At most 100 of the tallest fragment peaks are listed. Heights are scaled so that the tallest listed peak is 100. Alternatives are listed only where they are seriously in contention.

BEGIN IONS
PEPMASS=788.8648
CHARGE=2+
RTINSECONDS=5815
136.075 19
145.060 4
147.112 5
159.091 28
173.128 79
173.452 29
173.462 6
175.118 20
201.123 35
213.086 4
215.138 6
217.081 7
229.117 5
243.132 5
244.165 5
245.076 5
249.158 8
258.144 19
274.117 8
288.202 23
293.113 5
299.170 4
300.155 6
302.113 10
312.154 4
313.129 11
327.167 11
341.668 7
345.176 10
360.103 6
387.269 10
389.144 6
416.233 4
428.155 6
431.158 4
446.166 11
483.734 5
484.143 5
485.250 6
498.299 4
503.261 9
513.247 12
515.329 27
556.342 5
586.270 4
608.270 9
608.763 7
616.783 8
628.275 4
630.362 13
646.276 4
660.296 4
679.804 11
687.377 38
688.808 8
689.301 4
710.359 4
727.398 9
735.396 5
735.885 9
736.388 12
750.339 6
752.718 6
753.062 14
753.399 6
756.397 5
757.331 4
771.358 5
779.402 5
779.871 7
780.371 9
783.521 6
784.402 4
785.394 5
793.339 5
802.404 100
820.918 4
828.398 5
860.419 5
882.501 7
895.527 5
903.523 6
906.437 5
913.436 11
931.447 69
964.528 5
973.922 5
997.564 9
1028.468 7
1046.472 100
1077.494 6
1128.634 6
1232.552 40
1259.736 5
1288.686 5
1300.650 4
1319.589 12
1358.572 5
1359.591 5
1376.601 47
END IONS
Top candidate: SIGSWDEN[+0.9840]GDQVLR
Confidence in the match: almost certain, 99%
Theoretical neutral mass: 1575.7165 Da; Explained intensity: 68%; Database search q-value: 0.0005; Measured neutral mass: 1575.715 Da; Stretches of unproven order: S1-I2
Interpreted peaks:
m/z 145.06: int(GS)
m/z 159.09: W immonium
m/z 173.13: a2
m/z 175.12: y1
m/z 201.12: b2
m/z 217.08: int(DE-28)
m/z 245.08: int(DE)
m/z 258.14: b3
m/z 274.12: int(SW)
m/z 288.20: y2
m/z 302.11: int(WD)
m/z 327.17: b4-18
m/z 345.18: b4
m/z 360.10: int(DEN[+0.9840])
m/z 387.27: y3
m/z 389.14: int(SWD)
m/z 431.16: int(WDE)
m/z 446.17: int(GSWD)
m/z 498.30: y4-17
m/z 513.25: b5-18
m/z 515.33: y4
m/z 608.27: y10-17^2+
m/z 616.78: y10^2+
m/z 628.28: b6-18
m/z 630.36: y5
m/z 646.28: b6
m/z 660.30: y11^2+
m/z 679.80: y12-18^2+
m/z 687.38: y6
m/z 688.81: y12^2+
m/z 802.40: y7
m/z 913.44: y8-18
m/z 931.45: y8
m/z 1028.47: y9-18
m/z 1046.47: y9
m/z 1232.55: y10
m/z 1319.59: y11
m/z 1359.59: y12-17
m/z 1376.60: y12

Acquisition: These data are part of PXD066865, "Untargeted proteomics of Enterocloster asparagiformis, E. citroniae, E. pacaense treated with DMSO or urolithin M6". Enzyme: trypsin. The spectra were recorded on Orbitrap Fusion.